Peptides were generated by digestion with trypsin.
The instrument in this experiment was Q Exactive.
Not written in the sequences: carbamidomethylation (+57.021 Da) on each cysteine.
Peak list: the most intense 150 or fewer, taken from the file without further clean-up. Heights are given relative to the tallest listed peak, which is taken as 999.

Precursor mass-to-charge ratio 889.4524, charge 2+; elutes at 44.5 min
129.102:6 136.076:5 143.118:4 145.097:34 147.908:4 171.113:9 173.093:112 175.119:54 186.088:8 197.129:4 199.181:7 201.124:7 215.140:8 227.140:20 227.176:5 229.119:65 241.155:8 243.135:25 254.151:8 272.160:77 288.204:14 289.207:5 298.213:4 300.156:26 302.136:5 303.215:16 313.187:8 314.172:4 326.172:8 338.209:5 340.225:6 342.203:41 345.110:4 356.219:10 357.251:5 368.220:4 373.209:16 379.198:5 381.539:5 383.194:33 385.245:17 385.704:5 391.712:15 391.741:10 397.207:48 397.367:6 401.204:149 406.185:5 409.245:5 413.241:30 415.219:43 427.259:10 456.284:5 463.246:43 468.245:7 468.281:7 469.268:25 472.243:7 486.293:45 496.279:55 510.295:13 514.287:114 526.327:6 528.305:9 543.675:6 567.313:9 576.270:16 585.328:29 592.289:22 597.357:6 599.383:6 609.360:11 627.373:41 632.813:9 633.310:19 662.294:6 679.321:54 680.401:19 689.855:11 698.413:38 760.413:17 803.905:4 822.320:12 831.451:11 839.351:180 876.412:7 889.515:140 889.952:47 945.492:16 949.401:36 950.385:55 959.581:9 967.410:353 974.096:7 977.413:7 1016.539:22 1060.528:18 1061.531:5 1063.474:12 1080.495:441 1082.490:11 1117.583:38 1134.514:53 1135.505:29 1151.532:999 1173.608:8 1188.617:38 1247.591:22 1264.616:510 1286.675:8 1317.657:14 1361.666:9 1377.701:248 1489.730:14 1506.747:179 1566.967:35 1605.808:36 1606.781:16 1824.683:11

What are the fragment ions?
* 143.118 = int. AV-CO
* 145.097 = a2
* 171.113 = int. AV
* 173.093 = b2
* 175.119 = y1
* 199.181 = int. LI-CO
* 201.124 = int. VE-CO
* 215.140 = int. EL-CO
* 227.176 = int. LI
* 229.119 = int. VE
* 243.135 = int. EL
* 254.151 = b3-H2O
* 272.160 = b3
* 298.213 = int. LIA
* 300.156 = int. AVE
* 303.215 = y2
* 313.187 = int. ALQ
* 338.209 = int. ELI-H2O
* 342.203 = int. VEL
* 356.219 = int. ELI
* 373.209 = a4
* 383.194 = b4-H2O
* 401.204 = b4
* 413.241 = int. AVEL
* 427.259 = int. ELIA
* 463.246 = y3
* 486.293 = a5
* 496.279 = b5-H2O
* 514.287 = b5
* 576.270 = y9²⁺
* 592.289 = y4
* 609.360 = b6-H2O
* 627.373 = b6
* 632.813 = y10²⁺
* 662.294 = y5-NH3
* 679.321 = y5
* 680.401 = b7-H2O
* 698.413 = b7
* 822.320 = y6-NH3
* 839.351 = y6
* 949.401 = y7-H2O
* 950.385 = y7-NH3
* 967.410 = y7
* 1063.474 = y8-NH3
* 1080.495 = y8
* 1134.514 = y9-NH3
* 1151.532 = y9
* 1247.591 = y10-NH3
* 1264.616 = y10
* 1377.701 = y11
* 1489.730 = y12-NH3
* 1506.747 = y12
* 1605.808 = y13

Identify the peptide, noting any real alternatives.
TAVELIALQCSECKR (confidence 99%)
Likely co-fragmented peptide: NANYEATANAGLIAACR, charge 2, m/z 890.43; its peaks: b2 186.088, y3 406.185, y7 760.413, y8 831.451, y9 945.492, y10 1016.539, y11 1117.583, y12 1188.617, y13 1317.657